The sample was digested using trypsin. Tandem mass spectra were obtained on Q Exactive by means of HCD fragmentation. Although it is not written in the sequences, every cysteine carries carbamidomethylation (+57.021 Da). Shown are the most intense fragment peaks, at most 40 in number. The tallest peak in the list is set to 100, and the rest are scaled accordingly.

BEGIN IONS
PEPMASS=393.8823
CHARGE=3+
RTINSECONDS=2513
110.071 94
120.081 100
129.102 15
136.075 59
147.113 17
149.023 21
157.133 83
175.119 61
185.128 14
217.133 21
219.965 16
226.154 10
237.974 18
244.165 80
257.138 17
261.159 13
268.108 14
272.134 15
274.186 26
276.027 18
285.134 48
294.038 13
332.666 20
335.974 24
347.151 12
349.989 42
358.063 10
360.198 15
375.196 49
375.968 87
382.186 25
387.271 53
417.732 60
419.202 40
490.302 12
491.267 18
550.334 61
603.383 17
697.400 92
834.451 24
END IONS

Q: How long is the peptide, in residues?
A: The peptide has 9 residues.

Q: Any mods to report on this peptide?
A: No, none.

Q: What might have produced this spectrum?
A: TPFHFYLVR
Match confidence: 99%

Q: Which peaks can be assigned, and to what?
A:
120.081 → immonium F
110.071 → immonium H
697.400 → y(5)
175.119 → y(1)
550.334 → y(4)
417.732 → y(6)^2
136.075 → immonium Y
387.271 → y(3)
285.134 → int(FH)
274.186 → y(2)
382.186 → int(PFH)
834.451 → y(6)
491.267 → y(7)^2
257.138 → int(FH-28)
360.198 → y(8)^3